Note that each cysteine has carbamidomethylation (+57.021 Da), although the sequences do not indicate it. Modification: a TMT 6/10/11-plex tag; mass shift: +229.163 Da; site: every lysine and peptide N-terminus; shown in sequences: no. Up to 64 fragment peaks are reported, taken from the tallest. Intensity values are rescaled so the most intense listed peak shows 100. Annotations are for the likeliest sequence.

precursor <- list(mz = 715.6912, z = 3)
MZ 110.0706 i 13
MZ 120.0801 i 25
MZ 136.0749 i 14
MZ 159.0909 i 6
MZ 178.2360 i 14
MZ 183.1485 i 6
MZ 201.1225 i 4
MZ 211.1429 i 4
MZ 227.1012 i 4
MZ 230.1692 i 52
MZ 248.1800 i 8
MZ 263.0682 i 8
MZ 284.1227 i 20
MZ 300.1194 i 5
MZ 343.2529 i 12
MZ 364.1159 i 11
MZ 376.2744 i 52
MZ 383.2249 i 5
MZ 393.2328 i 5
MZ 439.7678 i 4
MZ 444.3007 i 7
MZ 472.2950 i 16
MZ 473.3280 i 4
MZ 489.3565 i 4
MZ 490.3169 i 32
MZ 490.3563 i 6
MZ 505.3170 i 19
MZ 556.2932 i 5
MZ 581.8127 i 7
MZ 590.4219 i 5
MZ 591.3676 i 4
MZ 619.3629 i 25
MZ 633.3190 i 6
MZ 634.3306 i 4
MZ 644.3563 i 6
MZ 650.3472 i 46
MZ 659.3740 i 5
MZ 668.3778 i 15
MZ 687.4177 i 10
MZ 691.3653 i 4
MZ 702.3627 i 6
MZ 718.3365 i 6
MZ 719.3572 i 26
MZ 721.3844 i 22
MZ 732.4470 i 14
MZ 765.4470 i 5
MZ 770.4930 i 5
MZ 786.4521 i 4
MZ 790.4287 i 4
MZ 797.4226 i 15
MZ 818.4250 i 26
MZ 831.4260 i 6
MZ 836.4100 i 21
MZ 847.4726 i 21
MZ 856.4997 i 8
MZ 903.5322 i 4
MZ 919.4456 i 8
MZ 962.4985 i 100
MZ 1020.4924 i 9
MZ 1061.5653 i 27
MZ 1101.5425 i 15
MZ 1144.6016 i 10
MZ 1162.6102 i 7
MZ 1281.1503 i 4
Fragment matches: 120.0801 imm. F; 201.1225 internal VT; 230.1692 cleaved tag; 263.0682 internal M[+15.9949]D; 343.2529 b1; 364.1159 internal TM[+15.9949]D; 376.2744 y1; 444.3007 a2; 472.2950 b2; 490.3169 y2; 591.3676 a3; 619.3629 b3; 633.3190 y3-NH3; 634.3306 y3-NH3 isotope; 650.3472 y3; 721.3844 y4; 732.4470 b4; 836.4100 y5; 847.4726 b5; 919.4456 y6-CH4SO; 962.4985 b6; 1020.4924 y7-CH4SO; 1061.5653 b7; 1144.6016 b8-H2O; 1162.6102 b8
Likeliest peptide: IEFLDDVTM[+15.9949]DACNK
Probability: 99%
Lower-ranked matches: none
Mods: oxidation on M9
Chemical formula: C86[13C]8H151N19[15N]2O31S2
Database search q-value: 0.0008
From protein: D-lactate dehydrogenase (cytochrome) (LDHD, A0ABI7W2B1)
Position in protein: 412-425
Species: Felis catus
Observed mass: 2144.052 Da
Order not fixed by the main ion series: none

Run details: The biological material was derived from Felis catus. Sample details: material: kidney cortex. Digestion protease: trypsin. Recorded on Orbitrap Fusion Lumos.